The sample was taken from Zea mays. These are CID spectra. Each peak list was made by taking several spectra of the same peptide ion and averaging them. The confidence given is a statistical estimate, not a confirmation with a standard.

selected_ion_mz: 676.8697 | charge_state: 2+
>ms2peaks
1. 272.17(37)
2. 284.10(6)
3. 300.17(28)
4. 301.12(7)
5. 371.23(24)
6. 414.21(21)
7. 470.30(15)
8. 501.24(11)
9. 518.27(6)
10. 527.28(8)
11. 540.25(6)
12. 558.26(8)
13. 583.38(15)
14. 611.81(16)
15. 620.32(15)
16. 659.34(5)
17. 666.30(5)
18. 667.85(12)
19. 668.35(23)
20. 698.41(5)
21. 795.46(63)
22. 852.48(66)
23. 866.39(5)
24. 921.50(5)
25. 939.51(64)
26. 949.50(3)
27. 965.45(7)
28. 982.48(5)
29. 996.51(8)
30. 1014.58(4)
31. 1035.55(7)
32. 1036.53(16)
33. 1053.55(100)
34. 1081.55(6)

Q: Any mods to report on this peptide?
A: No.

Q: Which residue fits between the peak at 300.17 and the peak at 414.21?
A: Observed difference: 114.04. Matching residue: asparagine (N). Residue mass: 114.04.

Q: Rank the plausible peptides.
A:
1) LWNSGPDLVVPR, probability 99%

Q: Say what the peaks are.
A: 272.17 (y2) | 300.17 (b2) | 301.12 (int(WN)) | 371.23 (y3) | 414.21 (b3) | 470.30 (y4) | 501.24 (b4) | 518.27 (y10-18(2+)) | 527.28 (y10(2+)) | 540.25 (b5-18) | 558.26 (b5) | 583.38 (y5) | 611.81 (y11-17(2+)) | 620.32 (y11(2+)) | 667.85 (parent-18(2+)) | 668.35 (parent-17(2+)) | 698.41 (y6) | 795.46 (y7) | 852.48 (y8) | 866.39 (b8-17) | 921.50 (y9-18) | 939.51 (y9) | 965.45 (b9-17) | 982.48 (b9) | 1035.55 (y10-18) | 1036.53 (y10-17) | 1053.55 (y10) | 1081.55 (b10)